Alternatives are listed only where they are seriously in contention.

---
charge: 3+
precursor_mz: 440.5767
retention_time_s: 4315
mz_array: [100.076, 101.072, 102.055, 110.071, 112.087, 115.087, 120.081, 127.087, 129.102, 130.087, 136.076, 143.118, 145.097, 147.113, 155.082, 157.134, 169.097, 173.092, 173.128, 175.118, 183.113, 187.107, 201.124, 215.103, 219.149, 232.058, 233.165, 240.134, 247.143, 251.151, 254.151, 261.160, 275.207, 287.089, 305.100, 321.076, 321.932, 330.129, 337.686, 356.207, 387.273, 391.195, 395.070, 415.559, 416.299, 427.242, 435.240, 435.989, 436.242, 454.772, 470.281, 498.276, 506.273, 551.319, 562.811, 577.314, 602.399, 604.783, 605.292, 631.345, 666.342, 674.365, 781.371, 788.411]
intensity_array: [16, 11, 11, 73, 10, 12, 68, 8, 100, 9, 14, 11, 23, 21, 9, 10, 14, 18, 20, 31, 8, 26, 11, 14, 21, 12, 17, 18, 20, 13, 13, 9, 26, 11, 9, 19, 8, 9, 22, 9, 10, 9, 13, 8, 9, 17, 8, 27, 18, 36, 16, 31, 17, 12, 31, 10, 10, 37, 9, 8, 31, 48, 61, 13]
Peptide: ATVFLNPAACKGK (99%)
Modified residues: none; Molecular formula: C59H98N16O16S; Calculated monoisotopic mass: 1318.7067 Da; Error: +1.2 ppm; Backbone bonds with an ion: 7 of 12; Order not shown by the fragments: A1-T2, V3-L5, C10-G12
Matched peaks:
m/z 147.113: y1
m/z 435.240: y4
m/z 506.273: y5
m/z 577.314: y6
m/z 674.365: y7
m/z 337.686: y7 2+
m/z 788.411: y8
m/z 173.092: b2
m/z 129.102: y1-H2O
m/z 130.087: y1-NH3
m/z 187.107: y2-NH3
m/z 155.082: b2-H2O
m/z 254.151: b3-H2O
m/z 145.097: a2
m/z 240.134: internal PAA
m/z 120.081: immonium F

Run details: The study covers Homo sapiens and Mus musculus. Cleavage enzyme: trypsin. Acquisition was done on Q Exactive.